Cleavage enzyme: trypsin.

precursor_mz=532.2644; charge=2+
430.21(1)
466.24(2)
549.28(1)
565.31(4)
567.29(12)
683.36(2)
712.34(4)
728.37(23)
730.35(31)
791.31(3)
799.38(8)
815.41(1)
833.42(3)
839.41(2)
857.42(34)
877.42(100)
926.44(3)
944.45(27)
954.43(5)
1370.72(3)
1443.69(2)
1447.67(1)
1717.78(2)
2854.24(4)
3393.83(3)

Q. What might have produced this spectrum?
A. SVFYTYQR
Assignment confidence: very high

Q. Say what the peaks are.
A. y6+ 877.42; y5+ 730.35; y4+ 567.29; y5-H2O+ 712.34; y3+ 466.24; y6-H2O++ 430.21; y4-H2O+ 549.28

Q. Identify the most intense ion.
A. It is y6+ at m/z 877.42: the last 6 residues (FYTYQR), charge 1+.

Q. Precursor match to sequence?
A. Taking 532.2640 as the calculated m/z, the error equals +0.8 ppm.